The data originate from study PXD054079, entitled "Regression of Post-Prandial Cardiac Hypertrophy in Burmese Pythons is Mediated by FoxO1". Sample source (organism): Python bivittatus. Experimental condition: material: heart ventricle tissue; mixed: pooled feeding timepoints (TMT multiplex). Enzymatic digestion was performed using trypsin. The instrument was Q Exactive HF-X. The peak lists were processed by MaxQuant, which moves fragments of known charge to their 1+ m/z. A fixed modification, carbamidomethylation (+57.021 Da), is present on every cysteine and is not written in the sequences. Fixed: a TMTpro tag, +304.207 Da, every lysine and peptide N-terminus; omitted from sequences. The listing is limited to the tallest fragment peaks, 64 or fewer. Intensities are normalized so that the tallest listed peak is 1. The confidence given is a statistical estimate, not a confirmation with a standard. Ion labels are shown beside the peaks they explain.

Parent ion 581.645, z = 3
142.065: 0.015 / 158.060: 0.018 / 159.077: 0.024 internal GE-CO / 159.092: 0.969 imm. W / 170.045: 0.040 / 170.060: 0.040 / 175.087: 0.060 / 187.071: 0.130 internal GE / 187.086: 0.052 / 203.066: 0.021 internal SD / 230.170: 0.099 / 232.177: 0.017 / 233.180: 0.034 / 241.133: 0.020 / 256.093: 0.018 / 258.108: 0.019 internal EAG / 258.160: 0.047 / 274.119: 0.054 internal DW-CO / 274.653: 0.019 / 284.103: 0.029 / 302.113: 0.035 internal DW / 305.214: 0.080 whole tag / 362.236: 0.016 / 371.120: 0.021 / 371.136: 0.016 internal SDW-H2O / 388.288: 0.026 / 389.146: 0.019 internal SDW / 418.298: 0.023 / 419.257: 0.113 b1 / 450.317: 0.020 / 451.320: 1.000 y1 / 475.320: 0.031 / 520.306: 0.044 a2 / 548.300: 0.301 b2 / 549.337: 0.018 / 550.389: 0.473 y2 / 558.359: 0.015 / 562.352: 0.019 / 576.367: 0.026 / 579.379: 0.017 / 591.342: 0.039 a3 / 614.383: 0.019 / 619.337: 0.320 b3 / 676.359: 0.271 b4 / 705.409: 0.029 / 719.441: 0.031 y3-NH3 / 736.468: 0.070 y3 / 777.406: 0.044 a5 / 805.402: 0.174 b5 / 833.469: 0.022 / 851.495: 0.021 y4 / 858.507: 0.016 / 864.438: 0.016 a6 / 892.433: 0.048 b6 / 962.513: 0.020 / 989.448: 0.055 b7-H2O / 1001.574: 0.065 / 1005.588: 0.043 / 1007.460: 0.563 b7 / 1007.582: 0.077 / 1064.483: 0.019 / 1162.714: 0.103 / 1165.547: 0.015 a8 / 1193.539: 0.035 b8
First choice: NEAGESDWVK
Confidence: 99%
Modifications: only the fixed ones; Calculated monoisotopic mass: 1741.9132 Da; Share of listed intensity explained: 81%; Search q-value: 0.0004; Protein's organism: Python bivittatus; Neutral mass: 1741.913 Da